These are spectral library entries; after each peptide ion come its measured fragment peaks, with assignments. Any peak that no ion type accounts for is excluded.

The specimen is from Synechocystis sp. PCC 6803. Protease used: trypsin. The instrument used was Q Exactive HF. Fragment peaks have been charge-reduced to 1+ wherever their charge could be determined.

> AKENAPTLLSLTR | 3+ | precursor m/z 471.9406
476.2821 : 1.000 (y4)
589.3661 : 0.728 (y5)
175.1185 : 0.169 (y1)
694.3519 : 0.150 (b7-H2O)
712.3613 : 0.148 (b7)
389.2502 : 0.146 (y3)
825.4448 : 0.142 (b8)
514.2611 : 0.117 (b5)
702.4509 : 0.085 (y6)
276.1663 : 0.081 (y2)
259.1400 : 0.070 (y2-NH3)
173.1283 : 0.064 (int. LS-CO)
200.1393 : 0.055 (b2)
112.0872 : 0.045 (Imm-R-NH3)
497.2344 : 0.043 (b5-NH3)
201.1228 : 0.039 (int. LS)
803.4963 : 0.038 (y7)
443.2245 : 0.038 (b4)
426.1979 : 0.033 (b4-NH3)
571.3568 : 0.032 (y5-H2O)
458.2717 : 0.031 (y4-H2O)
807.4343 : 0.029 (b8-H2O)
Conf.: 99%

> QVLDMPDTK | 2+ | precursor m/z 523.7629
248.1600 : 1.000 (y2)
460.2395 : 0.990 (y4)
200.1390 : 0.750 (a2)
819.3902 : 0.701 (y7)
706.3063 : 0.650 (y6)
591.2791 : 0.611 (y5)
129.1021 : 0.433 (y1-H2O)
438.2336 : 0.330 (b4-H2O)
228.1339 : 0.298 (b2)
229.1180 : 0.288 (int. LD)
210.1235 : 0.278 (b2-H2O)
104.0531 : 0.225 (Imm-M)
230.1495 : 0.211 (y2-H2O)
101.0713 : 0.189 (a1)
147.1126 : 0.187 (y1)
569.2740 : 0.186 (b5-H2O)
324.1909 : 0.171 (b3-NH3)
439.2185 : 0.162 (b4-NH3)
130.0862 : 0.154 (y1-NH3)
781.3531 : 0.148 (b7-H2O)
314.1344 : 0.105 (int. PDT)
213.0869 : 0.090 (int. PD)
323.2072 : 0.079 (b3-H2O)
688.2962 : 0.079 (y6-H2O)
211.1073 : 0.065 (b2-NH3)
Conf.: 99%

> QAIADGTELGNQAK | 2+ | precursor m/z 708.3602
1103.5305 : 1.000 (y11)
917.4688 : 0.983 (y9)
1032.4928 : 0.982 (y10)
200.1029 : 0.694 (b2)
172.1078 : 0.513 (a2)
313.1865 : 0.513 (b3)
517.2726 : 0.499 (y5)
296.1597 : 0.491 (b3-NH3)
182.0924 : 0.480 (b2-H2O)
630.3549 : 0.378 (y6)
481.2397 : 0.266 (b5-H2O)
147.1128 : 0.210 (y1)
218.1499 : 0.186 (y2)
699.3530 : 0.156 (parent-H2O++)
1216.6110 : 0.136 (y12)
759.3970 : 0.128 (y7)
860.4440 : 0.127 (y8)
Conf.: 99%

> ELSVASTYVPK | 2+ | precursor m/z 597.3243
244.1653 : 1.000 (y2)
215.1388 : 0.922 (a2)
765.4129 : 0.637 (y7)
951.5127 : 0.468 (y9)
312.1548 : 0.416 (b3-H2O)
694.3765 : 0.322 (y6)
159.1124 : 0.312 (int. SV-CO)
197.1282 : 0.266 (int. VP)
243.1337 : 0.247 (b2)
225.1230 : 0.230 (b2-H2O)
129.1022 : 0.226 (y1-H2O)
411.2229 : 0.152 (b4-H2O)
102.0552 : 0.144 (a1)
147.1126 : 0.133 (y1)
187.1076 : 0.120 (int. SV)
482.2603 : 0.113 (b5-H2O)
226.1547 : 0.105 (y2-H2O)
343.2335 : 0.101 (y3)
423.1867 : 0.081 (int. ASTY)
864.4830 : 0.073 (y8)
171.1126 : 0.071 (int. VA)
Conf.: 99%

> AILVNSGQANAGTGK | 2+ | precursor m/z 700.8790
298.2119 : 1.000 (b3)
1004.4746 : 0.837 (y11)
185.1283 : 0.835 (b2)
157.1334 : 0.615 (a2)
129.1021 : 0.433 (y1-H2O)
890.4312 : 0.351 (y10)
803.3998 : 0.273 (y9)
1103.5403 : 0.218 (y12)
618.3198 : 0.205 (y7)
185.1647 : 0.190 (int. LV-CO)
213.1593 : 0.152 (int. LV)
987.4506 : 0.136 (y11-NH3)
433.2395 : 0.107 (y5)
147.1126 : 0.104 (y1)
986.4616 : 0.094 (y11-H2O)
130.0863 : 0.091 (y1-NH3)
362.2027 : 0.082 (y4)
547.2840 : 0.065 (y6)
397.2807 : 0.060 (b4)
Conf.: 99%